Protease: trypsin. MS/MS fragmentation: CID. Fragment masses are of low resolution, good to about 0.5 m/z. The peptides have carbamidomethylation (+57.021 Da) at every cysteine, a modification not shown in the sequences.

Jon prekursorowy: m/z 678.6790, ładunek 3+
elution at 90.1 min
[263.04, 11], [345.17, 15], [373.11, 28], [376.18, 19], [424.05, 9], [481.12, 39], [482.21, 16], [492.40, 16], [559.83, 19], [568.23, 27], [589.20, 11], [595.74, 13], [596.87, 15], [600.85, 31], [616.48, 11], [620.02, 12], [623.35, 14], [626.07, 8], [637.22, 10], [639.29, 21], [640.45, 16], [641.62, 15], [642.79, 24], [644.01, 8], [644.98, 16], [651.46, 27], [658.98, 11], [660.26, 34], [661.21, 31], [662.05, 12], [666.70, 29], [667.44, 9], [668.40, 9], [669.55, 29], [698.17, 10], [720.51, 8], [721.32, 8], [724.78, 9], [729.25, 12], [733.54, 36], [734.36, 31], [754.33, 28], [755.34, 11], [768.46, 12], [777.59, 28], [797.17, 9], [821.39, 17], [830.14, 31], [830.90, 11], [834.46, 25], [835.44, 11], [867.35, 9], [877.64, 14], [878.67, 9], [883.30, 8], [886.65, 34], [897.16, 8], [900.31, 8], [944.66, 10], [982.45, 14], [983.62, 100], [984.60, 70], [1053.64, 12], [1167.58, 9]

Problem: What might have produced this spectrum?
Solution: YVIPLFTFADLDASGNYK
How sure: very high, 99%

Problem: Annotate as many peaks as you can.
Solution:
263.04: b2
376.18: b3
481.12: y4
482.21: y4 13C
568.23: y5
600.85: y11++
639.29: y6
651.46: y12++
724.78: y13++
733.54: b6 or b13++
754.33: y7
755.34: y7 13C
768.46: b14-H2O++
777.59: b14++
830.14: y15++
834.46: b7
835.44: b7 13C
867.35: y8
886.65: y16++
944.66: b17++
982.45: y9
1167.58: b10